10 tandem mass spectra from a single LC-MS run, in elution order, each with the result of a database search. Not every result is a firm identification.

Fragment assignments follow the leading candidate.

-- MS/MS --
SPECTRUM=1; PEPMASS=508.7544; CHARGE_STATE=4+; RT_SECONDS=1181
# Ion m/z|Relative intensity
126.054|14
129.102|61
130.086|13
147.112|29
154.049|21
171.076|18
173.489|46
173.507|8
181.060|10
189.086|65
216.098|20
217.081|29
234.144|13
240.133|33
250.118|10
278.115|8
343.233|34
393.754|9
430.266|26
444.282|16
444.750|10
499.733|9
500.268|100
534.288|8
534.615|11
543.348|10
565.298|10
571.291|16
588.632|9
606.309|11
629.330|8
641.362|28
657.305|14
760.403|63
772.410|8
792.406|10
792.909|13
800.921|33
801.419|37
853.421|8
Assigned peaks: 147.112 (y1+ +K), 234.144 (y2+ +S), 430.266 (y4+ +PV), 565.298 (y10++), 772.410 (y14++), 800.921 (y15++ +G), 534.288 (y15+++), 217.081 (b2+ +SE), 129.102 (y1-H2O+), 130.086 (y1-NH3+), 792.406 (y15-NH3++), 189.086 (a2+), 792.909 (y15-NH3++ 13C), 801.419 (y15++ 13C)
Putative peptide: SESQGNATKNDDLNKPVSK, probability 0.90
From protein: Sister chromatid cohesion protein PDS5 homolog A (Pds5a, Q6A026)
Residues: 1274-1292

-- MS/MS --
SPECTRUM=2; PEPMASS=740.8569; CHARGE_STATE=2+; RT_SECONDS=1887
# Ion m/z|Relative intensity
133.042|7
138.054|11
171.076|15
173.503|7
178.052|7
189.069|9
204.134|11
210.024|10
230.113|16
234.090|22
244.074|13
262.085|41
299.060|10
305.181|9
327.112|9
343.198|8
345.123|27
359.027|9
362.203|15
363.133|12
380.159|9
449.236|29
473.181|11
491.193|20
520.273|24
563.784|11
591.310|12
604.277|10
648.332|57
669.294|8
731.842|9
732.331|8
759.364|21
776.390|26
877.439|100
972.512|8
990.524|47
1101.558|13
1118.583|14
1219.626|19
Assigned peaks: 204.134 (y2+ +GK), 305.181 (y3+ +T), 362.203 (y4+ +G), 449.236 (y5+ +S), 520.273 (y6+ +A), 591.310 (y7+ +A), 648.332 (y8+ +G), 776.390 (y9+ +Q), 877.439 (y10+ +T), 990.524 (y11+ +L), 1118.583 (y12+ +Q), 1219.626 (y13+ +T), 262.085 (b2+ +C(cam)T), 363.133 (b3+ +T), 491.193 (b4+ +Q), 604.277 (b5+ +L), 759.364 (y9-NH3+), 972.512 (y11-H2O+), 1101.558 (y12-NH3+), 244.074 (b2-H2O+), 345.123 (b3-H2O+), 473.181 (b4-H2O+), 133.042 (a1+), 234.090 (a2+), 230.113 (int. TQ), 343.198 (int. TQL)
Putative peptide: C(cam)TTQLTQGAASGTGK, probability 0.99
From protein: AI607873 protein (Ifi207, B2RWU7)
Residues: 524-538

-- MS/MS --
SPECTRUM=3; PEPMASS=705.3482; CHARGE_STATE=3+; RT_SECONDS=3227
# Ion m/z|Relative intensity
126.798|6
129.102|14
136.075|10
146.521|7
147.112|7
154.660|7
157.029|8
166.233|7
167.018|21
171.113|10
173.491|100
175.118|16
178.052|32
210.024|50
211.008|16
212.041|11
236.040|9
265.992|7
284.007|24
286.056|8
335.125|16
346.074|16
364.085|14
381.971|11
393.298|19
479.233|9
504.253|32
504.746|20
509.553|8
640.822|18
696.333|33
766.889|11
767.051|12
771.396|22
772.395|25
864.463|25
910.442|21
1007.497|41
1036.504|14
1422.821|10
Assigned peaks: 147.112 (y1+ +K), 910.442 (y8+), 1007.497 (y9+ +P), 504.253 (y9++), 696.333 (y13++), 171.113 (b2+ +VA), 1036.504 (b11+), 129.102 (y1-H2O+)
Putative peptide: VASVAHSAPSEAPSC(cam)SPFGKK, probability 0.90
From protein: 55 kDa erythrocyte membrane protein (Mpp1, P70290)
Residues: 228-248

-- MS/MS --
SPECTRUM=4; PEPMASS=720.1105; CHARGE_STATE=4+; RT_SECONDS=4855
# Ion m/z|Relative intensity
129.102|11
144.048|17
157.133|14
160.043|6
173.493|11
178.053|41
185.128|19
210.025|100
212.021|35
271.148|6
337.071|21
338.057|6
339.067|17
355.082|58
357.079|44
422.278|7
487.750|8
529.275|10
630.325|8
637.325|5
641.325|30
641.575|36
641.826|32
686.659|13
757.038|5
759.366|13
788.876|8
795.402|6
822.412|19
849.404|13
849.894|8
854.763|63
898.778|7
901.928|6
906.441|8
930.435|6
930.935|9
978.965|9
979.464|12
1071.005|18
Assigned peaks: 529.275 (y5+), 630.325 (y6+ +T), 759.366 (y7+ +E), 487.750 (y9++ +SK), 788.876 (y15++), 901.928 (y17++ +PE), 930.435 (y18++ +G), 978.965 (y19++ +P), 1071.005 (y21++ +PS), 757.038 (y22+++ +K), 822.412 (y24+++ +PV), 854.763 (y25+++ +P), 641.325 (y25++++), 185.128 (b2+ +AL), 157.133 (a2+), 422.278 (int. PPVK), 641.575 (y25++++ 13C), 641.826 (y25++++ 13C2), 930.935 (y18++ 13C), 979.464 (y19++ 13C)
Putative peptide: ALMPPVKPSPGPETSAVEDSKETPAGER, probability 0.90
From protein: Pleckstrin homology domain-containing family O member 2 (Plekho2, Q8K124)
Residues: 203-230

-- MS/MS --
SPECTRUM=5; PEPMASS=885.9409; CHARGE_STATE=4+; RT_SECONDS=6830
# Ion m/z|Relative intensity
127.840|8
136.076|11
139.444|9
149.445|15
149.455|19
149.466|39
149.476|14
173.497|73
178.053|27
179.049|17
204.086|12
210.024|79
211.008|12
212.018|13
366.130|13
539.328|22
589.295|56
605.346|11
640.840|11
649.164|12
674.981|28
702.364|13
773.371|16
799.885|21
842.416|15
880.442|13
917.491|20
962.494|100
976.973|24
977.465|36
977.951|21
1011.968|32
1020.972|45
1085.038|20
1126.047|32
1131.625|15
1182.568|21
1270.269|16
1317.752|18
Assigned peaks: 589.295 (y5+), 962.494 (y8+ +PYI), 977.465 (b19++), 1020.972 (b20++ +S), 1126.047 (b22++ +PL), 1182.568 (b23++ +L), 773.371 (b8-NH3+), 1011.968 (b20-H2O++), 136.076 (immonium Y)
Putative peptide: DGAPHLQAPPRPSEDAEGQSPLLSQPYIPSTER, probability 0.60

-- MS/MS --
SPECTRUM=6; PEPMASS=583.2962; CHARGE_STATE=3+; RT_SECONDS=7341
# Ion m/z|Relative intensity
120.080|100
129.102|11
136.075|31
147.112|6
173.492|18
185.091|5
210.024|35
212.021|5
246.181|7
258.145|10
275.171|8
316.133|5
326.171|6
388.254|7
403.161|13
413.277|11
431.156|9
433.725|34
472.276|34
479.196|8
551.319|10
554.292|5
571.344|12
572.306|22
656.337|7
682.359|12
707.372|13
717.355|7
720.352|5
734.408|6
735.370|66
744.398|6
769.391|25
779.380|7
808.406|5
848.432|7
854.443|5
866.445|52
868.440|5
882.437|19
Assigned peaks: 147.112 (y1+ +K), 275.171 (y2+ +Q), 388.254 (y3+ +L), 551.319 (y4+ +Y), 682.359 (y5+ +M), 769.391 (y6+ +S), 866.445 (y7+ +P), 433.725 (y7++), 258.145 (b5++), 572.306 (b6+ +G), 735.370 (b7+ +Y), 882.437 (b8+ +F), 129.102 (y1-H2O+), 848.432 (y7-H2O+), 554.292 (b6-H2O+), 717.355 (b7-H2O+), 707.372 (a7+), 854.443 (a8+), 185.091 (int. PS), 316.133 (int. PSM), 479.196 (int. PSMY), 120.080 (immonium F), 136.075 (immonium Y)
Putative peptide: KGDITGYFPSMYLQK, probability 0.99
From protein: Neutrophil cytosol factor 1 (Ncf1, Q09014)
Residues: 268-282

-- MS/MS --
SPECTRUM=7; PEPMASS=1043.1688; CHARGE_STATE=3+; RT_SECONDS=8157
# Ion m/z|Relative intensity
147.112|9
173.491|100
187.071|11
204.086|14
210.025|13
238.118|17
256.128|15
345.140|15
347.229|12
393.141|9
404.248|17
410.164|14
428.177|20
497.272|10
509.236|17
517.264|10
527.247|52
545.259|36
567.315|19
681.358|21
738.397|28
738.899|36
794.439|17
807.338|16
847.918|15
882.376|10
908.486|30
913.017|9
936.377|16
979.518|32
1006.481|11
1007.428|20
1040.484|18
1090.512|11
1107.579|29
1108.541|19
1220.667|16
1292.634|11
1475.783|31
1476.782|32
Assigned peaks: 147.112 (y1+ +K), 347.229 (y3+ +SL), 404.248 (y4+ +G), 567.315 (y5+ +Y), 681.358 (y6+ +N), 794.439 (y7+ +L), 908.486 (y8+ +N), 979.518 (y9+ +A), 1107.579 (y10+ +Q), 1220.667 (y11+ +L), 1475.783 (y14+ +PSA), 738.397 (y14++), 345.140 (b4+), 545.259 (b6+ +TV), 428.177 (b5-H2O+), 527.247 (b6-H2O+), 517.264 (a6+), 187.071 (int. GE), 238.118 (int. PSA-H2O), 256.128 (int. PSA), 497.272 (int. PSALQ), 738.899 (y14++ 13C), 1476.782 (y14+ 13C)
Putative peptide: SAGETVPEGYTC(cam)VEATPSALQANLNYGSLK, probability 0.90
From protein: DENN domain-containing protein 4C (Dennd4c, A6H8H2)
Residues: 52-81

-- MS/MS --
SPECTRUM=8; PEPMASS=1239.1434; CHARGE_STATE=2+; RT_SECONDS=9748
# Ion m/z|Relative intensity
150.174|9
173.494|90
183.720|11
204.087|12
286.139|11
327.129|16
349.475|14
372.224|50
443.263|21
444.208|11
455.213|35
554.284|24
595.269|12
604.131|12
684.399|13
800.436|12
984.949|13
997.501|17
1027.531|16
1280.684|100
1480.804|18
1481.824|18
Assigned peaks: 372.224 (y4+), 443.263 (y5+ +A), 684.399 (y7+ +IQ), 1027.531 (y10+ +EVD), 1280.684 (y13+ +PGV), 1480.804 (y15+ +SL), 286.139 (b3+ +GEV), 444.208 (b5+ +SA), 997.501 (b10+), 554.284 (y6-NH3+), 455.213 (int. PDLE)
Putative peptide: GEVSAPDLEVSLPGVEVDIQAPGAK, probability 0.90
From protein: AHNAK nucleoprotein 2 (Ahnak2, A0A7N9VR94)

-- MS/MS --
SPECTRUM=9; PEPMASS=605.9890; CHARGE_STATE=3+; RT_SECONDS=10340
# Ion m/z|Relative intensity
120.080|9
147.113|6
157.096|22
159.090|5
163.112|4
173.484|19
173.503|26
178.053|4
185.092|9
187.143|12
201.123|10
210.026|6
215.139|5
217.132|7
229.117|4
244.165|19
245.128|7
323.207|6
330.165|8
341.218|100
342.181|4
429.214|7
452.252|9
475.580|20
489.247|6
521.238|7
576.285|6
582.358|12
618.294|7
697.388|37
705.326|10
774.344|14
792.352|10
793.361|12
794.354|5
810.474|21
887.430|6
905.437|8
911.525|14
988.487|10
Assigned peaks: 147.113 (y1+ +K), 244.165 (y2+ +P), 341.218 (y3+ +P), 582.358 (y5+ +LQ), 697.388 (y6+ +D), 810.474 (y7+ +L), 911.525 (y8+ +T), 185.092 (b2+ +SP), 429.214 (b4+ +PF), 576.285 (b5+ +F), 705.326 (b6+ +E), 792.352 (b7+ +S), 905.437 (b8+ +L), 323.207 (y3-H2O+), 452.252 (y4-NH3+), 774.344 (b7-H2O+), 887.430 (b8-H2O+), 988.487 (b9-H2O+), 157.096 (a2+), 187.143 (int. LT-CO), 201.123 (int. SL), 215.139 (int. LT), 217.132 (int. PF-CO), 229.117 (int. LD), 245.128 (int. PF), 330.165 (int. ESL), 342.181 (int. PPF), 489.247 (int. PPFF), 521.238 (int. PFFE), 618.294 (int. PPFFE), 120.080 (immonium F)
Putative peptide: SPPFFESLTLDLQPPK, probability 0.99
From protein: Cytoplasmic aconitate hydratase (Aco1, P28271)
Residues: 645-660

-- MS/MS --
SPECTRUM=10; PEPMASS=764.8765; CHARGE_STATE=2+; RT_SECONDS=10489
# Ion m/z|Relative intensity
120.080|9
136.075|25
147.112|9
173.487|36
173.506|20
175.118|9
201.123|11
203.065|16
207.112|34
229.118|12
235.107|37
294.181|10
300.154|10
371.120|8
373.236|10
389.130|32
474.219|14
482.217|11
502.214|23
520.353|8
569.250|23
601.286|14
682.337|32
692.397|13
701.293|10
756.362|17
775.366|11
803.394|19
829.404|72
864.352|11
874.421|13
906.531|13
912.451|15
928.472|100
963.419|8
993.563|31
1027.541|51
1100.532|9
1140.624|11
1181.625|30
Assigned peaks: 175.118 (y1+ +R), 482.217 (y3+ +C(cam)F), 569.250 (y4+ +S), 682.337 (y5+ +L), 829.404 (y6+ +F), 928.472 (y7+ +V), 1027.541 (y8+ +V), 1140.624 (y9+ +L), 203.065 (b2+ +SD), 389.130 (b4+ +AD), 502.214 (b5+ +L), 601.286 (b6+ +V), 371.120 (b4-H2O+), 474.219 (a5+), 756.362 (prec-NH3++), 201.123 (int. LS), 229.118 (int. DL), 300.154 (int. ADL), 120.080 (immonium F)
Putative peptide: SDADLVVFLSC(cam)FR, probability 0.99
From protein: 2'-5'-oligoadenylate synthase 3 (Oas3, Q8VI93)
Residues: 866-878

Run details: Sample from Mus musculus. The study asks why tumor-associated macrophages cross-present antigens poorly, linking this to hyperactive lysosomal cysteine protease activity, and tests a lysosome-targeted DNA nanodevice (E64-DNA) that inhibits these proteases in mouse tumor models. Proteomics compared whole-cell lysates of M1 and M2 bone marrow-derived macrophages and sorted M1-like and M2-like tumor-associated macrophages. Cleaved with trypsin. Recorded with HCD fragmentation (instrument: Orbitrap Fusion Lumos).